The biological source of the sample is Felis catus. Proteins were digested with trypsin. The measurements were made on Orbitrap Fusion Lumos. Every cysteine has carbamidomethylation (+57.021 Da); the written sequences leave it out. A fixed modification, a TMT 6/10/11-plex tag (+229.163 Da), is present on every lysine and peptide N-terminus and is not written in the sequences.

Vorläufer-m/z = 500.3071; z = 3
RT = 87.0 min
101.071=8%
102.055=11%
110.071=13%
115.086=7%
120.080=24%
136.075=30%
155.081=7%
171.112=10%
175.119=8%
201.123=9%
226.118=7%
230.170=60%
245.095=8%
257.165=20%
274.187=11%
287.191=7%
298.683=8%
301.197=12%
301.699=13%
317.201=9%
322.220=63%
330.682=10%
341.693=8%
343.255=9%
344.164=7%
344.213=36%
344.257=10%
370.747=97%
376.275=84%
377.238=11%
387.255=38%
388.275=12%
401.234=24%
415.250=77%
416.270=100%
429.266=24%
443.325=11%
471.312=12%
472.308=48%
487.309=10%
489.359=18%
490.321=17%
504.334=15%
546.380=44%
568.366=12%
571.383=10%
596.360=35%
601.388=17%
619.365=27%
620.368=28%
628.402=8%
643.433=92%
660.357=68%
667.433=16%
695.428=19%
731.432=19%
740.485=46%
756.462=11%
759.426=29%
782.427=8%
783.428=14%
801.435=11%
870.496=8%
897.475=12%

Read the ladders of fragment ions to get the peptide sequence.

Precursor m/z = 500.3071, charge = 3+, neutral mass = 1497.899 Da.

y series from the C-terminal end, starting value H2O + H+ (19.018):
y1 376.275: +357.257 = K(+229.16)
y2 489.359: +113.084 = L/I
y3 546.380: +57.021 = G
y4 643.433: +97.053 = P
y5 740.485: +97.052 = P
Mass difference, last y ion to MH+: 758.42 = a gap that this step does not resolve

For the b series, read from the N-terminus and start from a proton (1.007):
b1 317.201: +316.194 = S with the terminal +229.16
b2 416.270: +99.069 = V
b4 660.357: +244.087 = a gap (could be D + E, or M(+15.99) + P, in either order)
b5 759.426: +99.069 = V

Partial sequence: SV[gap 244.087]VPPGLK. Each L may be isoleucine.

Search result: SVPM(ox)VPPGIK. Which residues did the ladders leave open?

244.087 = PM(ox) (calculated 244.088)
Total: 1497.899 Da calculated, 1497.899 Da from the precursor.

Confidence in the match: secure
Ion assignments:
b2: 416.270
y5^2: 370.747
y4: 643.433
y1: 376.275
b4: 660.357
y4^2: 322.220
intact tag: 230.170
y5: 740.485
y3: 546.380
b4-CH4SO: 596.360
b5: 759.426
a5: 731.432
b5-CH4SO: 695.428
y2: 489.359
a2: 388.275
internal GI: 171.112
b1: 317.201
internal PM(ox): 245.095
internal PG: 155.081
internal VPM(ox): 344.164